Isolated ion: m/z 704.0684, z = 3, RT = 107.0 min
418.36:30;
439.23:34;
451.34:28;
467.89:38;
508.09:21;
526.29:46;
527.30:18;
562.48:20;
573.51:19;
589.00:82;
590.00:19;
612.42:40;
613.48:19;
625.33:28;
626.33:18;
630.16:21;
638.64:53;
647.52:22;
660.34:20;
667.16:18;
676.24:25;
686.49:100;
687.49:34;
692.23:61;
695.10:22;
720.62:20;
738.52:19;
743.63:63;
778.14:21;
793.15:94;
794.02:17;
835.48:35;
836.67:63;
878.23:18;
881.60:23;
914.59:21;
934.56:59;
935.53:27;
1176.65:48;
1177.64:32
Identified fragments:
y3: 439.23
y4: 526.29
y5: 625.33
y6: 738.52
y10: 1176.65
y10(2+): 589.00
y11(2+): 638.64
b5: 835.48
b5(2+): 418.36
b6: 934.56
b11(2+): 743.63
b12(2+): 793.15
b13(2+): 836.67
b14-H2O(2+): 878.23
y4 iso1: 527.30
b6 iso1: 935.53
y10 iso1: 1177.64
Candidate sequences:
1. [+304.2071]-WSSVAVPLDLLVSTYR [90%]
Modified residues: a TMTpro tag on the N-terminus
Elemental formula: C92[13C]7H157N21[15N]2O27
Precursor error: +1.8 ppm
Intensity explained: 54%
Backbone bonds with an ion: 6 of 15
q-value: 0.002
Source protein: GRB2-associated and regulator of MAPK protein 1 (GAREM1, Q9H706)
Location: 16-31
Species: Homo sapiens
Order taken from the database: W1-A5, P7-L10, T14-R16

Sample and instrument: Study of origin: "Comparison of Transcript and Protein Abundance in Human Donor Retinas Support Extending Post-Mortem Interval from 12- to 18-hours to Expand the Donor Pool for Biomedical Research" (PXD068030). Biological source: Homo sapiens. Sample details: material: retina (macular punch inferior to fovea); mixed in multiplex: post-mortem interval 12 h and 18 h, 7 donors; fraction: high pH fraction 35% acetonitrile. Proteins were cut into peptides with trypsin. Instrument: Orbitrap Eclipse; fragmentation: CID. Fragment m/z values are accurate only to about 0.5.